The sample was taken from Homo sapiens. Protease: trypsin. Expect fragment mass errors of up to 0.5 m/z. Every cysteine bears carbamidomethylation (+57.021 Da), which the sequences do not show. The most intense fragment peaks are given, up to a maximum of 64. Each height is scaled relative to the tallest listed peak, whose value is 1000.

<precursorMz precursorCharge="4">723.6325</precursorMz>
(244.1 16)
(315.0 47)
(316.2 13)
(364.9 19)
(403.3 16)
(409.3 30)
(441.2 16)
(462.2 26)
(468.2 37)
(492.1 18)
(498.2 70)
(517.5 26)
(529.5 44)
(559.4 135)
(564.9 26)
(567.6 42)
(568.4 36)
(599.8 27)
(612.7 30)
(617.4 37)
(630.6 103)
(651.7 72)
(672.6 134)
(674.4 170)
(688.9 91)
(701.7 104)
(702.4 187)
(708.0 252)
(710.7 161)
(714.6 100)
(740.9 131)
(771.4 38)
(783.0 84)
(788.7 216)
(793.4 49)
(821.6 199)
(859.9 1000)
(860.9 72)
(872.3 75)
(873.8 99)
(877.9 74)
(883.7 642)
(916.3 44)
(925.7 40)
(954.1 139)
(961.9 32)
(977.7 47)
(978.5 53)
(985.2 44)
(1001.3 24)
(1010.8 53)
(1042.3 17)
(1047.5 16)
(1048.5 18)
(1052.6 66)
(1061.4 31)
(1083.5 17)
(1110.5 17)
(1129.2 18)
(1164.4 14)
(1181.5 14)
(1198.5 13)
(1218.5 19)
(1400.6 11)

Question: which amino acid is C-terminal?
Lysine, written K.

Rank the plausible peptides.
KNHEEEVKGLQAQIASSGLTVE(me)VDAPK, probability 85%; KNHEEEVKGLQAQIASSGLTVEVD(me)APK, probability 5%

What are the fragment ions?
* 315.0 = y(3)
* 529.5 = y(5)
* 559.4 = b(15)+++
* 672.6 = y(6)
* 674.4 = b(19)+++
* 708.0 = b(20)+++
* 740.9 = b(21)+++
* 771.4 = y(7)
* 788.7 = b(22)+++
* 821.6 = b(23)+++
* 859.9 = b(24)+++
* 872.3 = y(8)
* 873.8 = b(16)-NH3++
* 883.7 = b(25)+++
* 925.7 = b(17)++
* 954.1 = b(18)++
* 1010.8 = b(19)++
* 1061.4 = b(20)++